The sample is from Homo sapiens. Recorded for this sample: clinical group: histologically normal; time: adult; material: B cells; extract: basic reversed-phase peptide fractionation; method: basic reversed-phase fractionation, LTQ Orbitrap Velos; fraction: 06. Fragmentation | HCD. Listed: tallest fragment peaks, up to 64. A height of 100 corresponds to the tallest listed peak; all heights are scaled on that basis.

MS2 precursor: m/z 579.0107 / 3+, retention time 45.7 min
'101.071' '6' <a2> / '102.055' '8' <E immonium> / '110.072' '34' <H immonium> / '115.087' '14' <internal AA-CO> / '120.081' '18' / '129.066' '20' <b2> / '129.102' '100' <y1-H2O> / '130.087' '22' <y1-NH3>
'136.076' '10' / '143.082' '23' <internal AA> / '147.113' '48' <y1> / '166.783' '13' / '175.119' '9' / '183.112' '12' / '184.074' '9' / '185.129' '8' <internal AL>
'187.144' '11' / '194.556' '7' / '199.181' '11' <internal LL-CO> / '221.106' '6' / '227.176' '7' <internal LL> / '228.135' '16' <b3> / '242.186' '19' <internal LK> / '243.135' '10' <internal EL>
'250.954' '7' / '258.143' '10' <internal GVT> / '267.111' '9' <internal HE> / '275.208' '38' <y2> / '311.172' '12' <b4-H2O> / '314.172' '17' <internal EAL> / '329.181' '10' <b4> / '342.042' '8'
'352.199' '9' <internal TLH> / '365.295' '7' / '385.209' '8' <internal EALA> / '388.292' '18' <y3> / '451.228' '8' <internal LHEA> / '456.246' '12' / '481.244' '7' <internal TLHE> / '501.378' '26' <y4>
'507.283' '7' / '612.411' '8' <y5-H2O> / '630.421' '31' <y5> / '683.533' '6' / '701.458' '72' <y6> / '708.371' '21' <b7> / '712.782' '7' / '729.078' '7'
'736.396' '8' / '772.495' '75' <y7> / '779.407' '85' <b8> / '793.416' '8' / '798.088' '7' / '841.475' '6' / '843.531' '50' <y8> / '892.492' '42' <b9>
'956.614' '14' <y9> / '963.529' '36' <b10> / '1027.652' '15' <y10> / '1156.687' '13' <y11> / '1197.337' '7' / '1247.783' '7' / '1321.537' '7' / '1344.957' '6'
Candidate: AGVTLHEALAAAELLKK - 99%
Mods: none; Chemical formula: C78H135N21O23; Calculated monoisotopic mass: 1734.0040 Da; Matched intensity: 82%; Protein: Transketolase (TKT, P29401); Taxon: Homo sapiens; Observed mass: 1734.010 Da; Order not fixed by the main ion series: A1-G2, L5-H6